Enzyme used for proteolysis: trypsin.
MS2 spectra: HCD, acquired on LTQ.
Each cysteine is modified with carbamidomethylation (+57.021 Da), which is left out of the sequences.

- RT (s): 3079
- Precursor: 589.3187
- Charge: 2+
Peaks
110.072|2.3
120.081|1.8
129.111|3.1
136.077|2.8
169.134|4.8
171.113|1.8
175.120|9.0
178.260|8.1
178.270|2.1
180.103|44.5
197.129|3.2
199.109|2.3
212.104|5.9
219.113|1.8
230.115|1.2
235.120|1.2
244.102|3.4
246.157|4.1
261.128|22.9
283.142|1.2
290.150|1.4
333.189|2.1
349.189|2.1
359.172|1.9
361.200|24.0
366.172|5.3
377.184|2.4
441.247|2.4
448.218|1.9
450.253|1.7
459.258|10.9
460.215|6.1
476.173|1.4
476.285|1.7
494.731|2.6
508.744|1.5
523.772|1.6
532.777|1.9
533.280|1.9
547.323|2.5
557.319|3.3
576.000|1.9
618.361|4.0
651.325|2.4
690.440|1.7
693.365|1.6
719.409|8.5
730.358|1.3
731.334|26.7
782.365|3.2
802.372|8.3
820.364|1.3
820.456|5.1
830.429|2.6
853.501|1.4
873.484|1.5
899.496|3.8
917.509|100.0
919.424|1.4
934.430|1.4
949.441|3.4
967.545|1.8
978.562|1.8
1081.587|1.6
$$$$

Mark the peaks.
[(175.120, "y1 +R"), (476.285, "y4 +TTV"), (547.323, "y5 +A"), (618.361, "y6 +A"), (719.409, "y7 +T"), (820.456, "y8 +T"), (917.509, "y9 +P"), (459.258, "y9^2"), (532.777, "y10^2 +M(ox)"), (261.128, "b2 +LM(ox)"), (899.496, "y9-H2O"), (450.253, "y9-H2O^2"), (523.772, "y10-H2O^2"), (197.129, "b2-CH4SO"), (557.319, "parent-CH4SO^2"), (171.113, "int PT-CO"), (199.109, "int PT"), (533.280, "y10^2 M+1")]

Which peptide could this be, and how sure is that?
LM(ox)PTTAATTVR (0.99)

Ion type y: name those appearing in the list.
y1, y4, y5, y6, y7, y8, y9 and y10.

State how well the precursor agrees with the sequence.
The deviation from the calculated m/z of 589.3159 is +4.7 ppm.

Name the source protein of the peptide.
Hypothetical conserved protein (RHE_CH03121, Q2K5J9), residues 48 to 58.